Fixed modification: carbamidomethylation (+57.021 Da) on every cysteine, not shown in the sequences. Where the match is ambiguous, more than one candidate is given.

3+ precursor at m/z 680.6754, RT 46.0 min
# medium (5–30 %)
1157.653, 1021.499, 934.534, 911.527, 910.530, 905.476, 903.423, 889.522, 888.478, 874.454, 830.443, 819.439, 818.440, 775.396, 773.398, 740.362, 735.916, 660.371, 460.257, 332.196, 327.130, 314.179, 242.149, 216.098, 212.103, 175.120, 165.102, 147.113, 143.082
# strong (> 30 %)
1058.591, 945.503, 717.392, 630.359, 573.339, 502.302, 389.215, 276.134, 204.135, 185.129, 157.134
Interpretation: AIFQLENGFDSTSGALGQGK
Reliability: 99%
Mass error: +4.1 ppm
Matched intensity: 57%
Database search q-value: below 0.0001
Annotation:
- 389.215: y4
- 157.134: a2
- 717.392: y8
- 276.134: int. FQ
- 630.359: y7
- 185.129: b2
- 502.302: y5
- 204.135: y2
- 573.339: b5
- 332.196: b3
- 905.476: y10
- 818.440: y9
- 460.257: b4
- 242.149: int. QL
- 216.098: int. SGA
- 147.113: y1

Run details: The analysed material came from Burkholderia sp. H5.7(2011). Conditions of this sample: strain: SRS-46; genome: SAMN08567954; material: cells; treatment: untreated (no uranium); dose: 0 µM uranium; time: 1 day; medium: 4 M medium with 0.04% yeast extract. The digestion used trypsin. Spectra were acquired on Q Exactive.